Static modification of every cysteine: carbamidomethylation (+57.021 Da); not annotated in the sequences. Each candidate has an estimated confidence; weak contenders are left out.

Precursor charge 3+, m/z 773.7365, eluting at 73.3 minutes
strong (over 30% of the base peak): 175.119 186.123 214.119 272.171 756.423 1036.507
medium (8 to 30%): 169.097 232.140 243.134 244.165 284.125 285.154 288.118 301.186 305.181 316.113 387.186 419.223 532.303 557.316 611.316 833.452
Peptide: NVANASGLKVTEVPGEAAFYGPK (very likely, 90%)
Calculated mass: 2318.1907 Da
Mass error: -1.3 ppm
Share of listed intensity explained: 44%
Backbone bonds with an ion: 6 of 22
Measured neutral mass: 2318.188 Da
Order not fixed by the main ion series: N1-V2, N4-V13, P14-A18, F19-Y20, P22-K23
Peak labels: 186.123 a2, 1036.507 y10, 214.119 b2, 611.316 y5, 301.186 y3, 244.165 y2, 285.154 b3, 284.125 internal PGE

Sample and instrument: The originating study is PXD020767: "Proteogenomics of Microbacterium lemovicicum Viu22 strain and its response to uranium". The specimen is from Microbacterium sp. LEw-1055. Experimental condition: strain: Viu22. The peptides result from digestion with trypsin. The instrument used was Q Exactive HF.